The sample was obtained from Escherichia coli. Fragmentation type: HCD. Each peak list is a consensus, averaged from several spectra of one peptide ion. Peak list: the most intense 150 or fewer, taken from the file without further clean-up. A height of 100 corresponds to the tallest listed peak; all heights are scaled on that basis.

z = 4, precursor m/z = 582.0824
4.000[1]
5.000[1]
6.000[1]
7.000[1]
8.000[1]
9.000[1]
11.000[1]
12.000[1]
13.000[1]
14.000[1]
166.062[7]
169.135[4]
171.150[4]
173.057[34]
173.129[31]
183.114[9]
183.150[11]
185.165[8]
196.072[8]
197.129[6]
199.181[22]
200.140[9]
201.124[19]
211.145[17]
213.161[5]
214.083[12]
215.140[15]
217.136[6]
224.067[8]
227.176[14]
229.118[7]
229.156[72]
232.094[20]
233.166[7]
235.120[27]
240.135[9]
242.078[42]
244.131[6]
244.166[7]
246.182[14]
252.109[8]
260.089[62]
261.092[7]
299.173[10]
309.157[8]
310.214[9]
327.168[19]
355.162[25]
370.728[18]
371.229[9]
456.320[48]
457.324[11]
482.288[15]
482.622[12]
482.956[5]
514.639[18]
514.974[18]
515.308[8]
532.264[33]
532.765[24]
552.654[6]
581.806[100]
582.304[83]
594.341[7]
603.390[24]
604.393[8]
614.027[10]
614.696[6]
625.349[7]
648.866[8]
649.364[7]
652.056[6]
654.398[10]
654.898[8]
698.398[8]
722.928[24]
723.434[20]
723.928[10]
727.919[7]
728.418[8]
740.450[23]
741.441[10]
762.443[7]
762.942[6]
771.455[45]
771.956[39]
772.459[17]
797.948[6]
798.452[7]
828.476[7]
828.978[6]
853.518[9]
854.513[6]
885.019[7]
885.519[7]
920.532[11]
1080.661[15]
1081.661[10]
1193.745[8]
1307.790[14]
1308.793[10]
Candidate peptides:
1. DGSLLALNPHNLGGLLHFPLVK	0.99
Share of listed intensity explained: 67% | Backbone bonds with an ion: 14 of 21 | Source protein: N-acetylmannosamine kinase (nanK, P45425) | Order not fixed by the main ion series: D1-G2, G13-L16, P19-L20, V21-K22
Fragment assignments:
246.182: y2 +VK
456.320: y4 +PL
603.390: y5 +F
740.450: y6 +H
370.728: y6++
1080.661: y10
1193.745: y11 +L
1307.790: y12 +N
654.398: y12++
722.928: y13++ +H
482.288: y13+++
771.455: y14++ +P
514.639: y14+++
828.476: y15++ +N
552.654: y15+++
885.019: y16++ +L
920.532: y17++ +A
614.027: y17+++
173.057: b2 +DG
260.089: b3 +S
229.156: y2-NH3
242.078: b3-H2O
355.162: b4-H2O
232.094: a3
173.129: int SL-CO
183.114: int SL-H2O
183.150: int PL-CO
185.165: int LV-CO
199.181: int LL-CO
201.124: int SL
211.145: int PL
213.161: int LV
227.176: int LL
235.120: int PH
252.109: int HN
299.173: int ALN
310.214: int PLV
371.229: int GSLL
261.092: b3 isotope
457.324: y4 isotope
482.622: y13+++ isotope
482.956: y13+++ 2nd isotope
514.974: y14+++ isotope
515.308: y14+++ 2nd isotope
604.393: y5 isotope
654.898: y12++ isotope
723.434: y13++ isotope
723.928: y13++ 2nd isotope
741.441: y6 isotope
771.956: y14++ isotope
772.459: y14++ 2nd isotope
828.978: y15++ isotope
885.519: y16++ isotope
1081.661: y10 isotope
1308.793: y12 isotope